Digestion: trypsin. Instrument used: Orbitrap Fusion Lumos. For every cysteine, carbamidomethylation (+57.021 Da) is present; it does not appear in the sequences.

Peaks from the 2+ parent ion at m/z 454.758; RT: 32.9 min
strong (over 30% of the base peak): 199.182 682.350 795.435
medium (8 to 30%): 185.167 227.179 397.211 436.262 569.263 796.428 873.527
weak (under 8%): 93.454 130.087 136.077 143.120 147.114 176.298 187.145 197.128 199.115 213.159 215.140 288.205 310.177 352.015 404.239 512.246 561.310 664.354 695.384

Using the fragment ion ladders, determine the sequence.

For the precursor at m/z 454.758 in charge state 2+, the neutral mass is 907.501 Da.

y series, read from the C-terminus, starting from water plus a proton (19.018):
y1 147.114: +128.096 = K
y2 310.177: +163.063 = Y
y3 397.211: +87.034 = S
y4 512.246: +115.035 = D
y5 569.263: +57.017 = G
y6 682.350: +113.087 = L/I
y7 795.435: +113.085 = L/I
From the end of the y ladder to the whole peptide (MH+): 113.07 = L/I

The sequence assigned to this spectrum is ILLGDSYK, and its computed mass is 907.501 Da. The steps do not tell L from I, so the letters chosen there are not shown by the ladders.

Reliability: 0.99
Identified fragments: 130.087 (y1-NH3), 136.077 (imm Y), 147.114 (y1), 199.182 (a2), 227.179 (b2), 310.177 (y2), 397.211 (y3), 512.246 (y4), 569.263 (y5), 682.350 (y6), 795.435 (y7)